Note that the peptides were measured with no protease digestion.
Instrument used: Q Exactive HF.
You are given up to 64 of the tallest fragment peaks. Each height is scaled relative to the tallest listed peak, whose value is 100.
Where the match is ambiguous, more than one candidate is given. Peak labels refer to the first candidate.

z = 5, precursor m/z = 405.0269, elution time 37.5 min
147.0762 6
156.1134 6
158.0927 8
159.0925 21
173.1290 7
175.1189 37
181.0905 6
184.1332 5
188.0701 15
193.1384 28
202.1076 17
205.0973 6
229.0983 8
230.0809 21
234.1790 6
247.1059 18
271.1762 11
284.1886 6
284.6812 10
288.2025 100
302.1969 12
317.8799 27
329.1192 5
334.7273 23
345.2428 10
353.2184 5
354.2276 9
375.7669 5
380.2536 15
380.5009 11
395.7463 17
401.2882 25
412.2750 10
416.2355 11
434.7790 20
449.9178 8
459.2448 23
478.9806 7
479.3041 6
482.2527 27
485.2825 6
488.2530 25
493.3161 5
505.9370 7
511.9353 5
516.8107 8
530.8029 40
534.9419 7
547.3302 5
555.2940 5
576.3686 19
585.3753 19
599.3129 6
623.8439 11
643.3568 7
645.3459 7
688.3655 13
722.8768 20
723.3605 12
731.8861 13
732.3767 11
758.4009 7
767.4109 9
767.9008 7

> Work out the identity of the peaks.
* 175.1189 = y1 +R
* 288.2025 = y2 +L
* 401.2882 = y3 +L
* 530.8029 = b9(2+)
* 623.8439 = b10(2+) +W
* 416.2355 = b10(3+)
* 688.3655 = b11(2+) +E
* 459.2448 = b11(3+)
* 731.8861 = b12(2+) +S
* 488.2530 = b12(3+)
* 767.4109 = b13(2+) +A
* 511.9353 = b13(3+)
* 158.0927 = y1-NH3
* 271.1762 = y2-NH3
* 758.4009 = y7-NH3
* 722.8768 = b12-H2O(2+)
* 723.3605 = b12-NH3(2+)
* 147.0762 = a2
* 159.0925 = immonium W

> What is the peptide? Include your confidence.
SSKITHRIHWESASLLR (very high)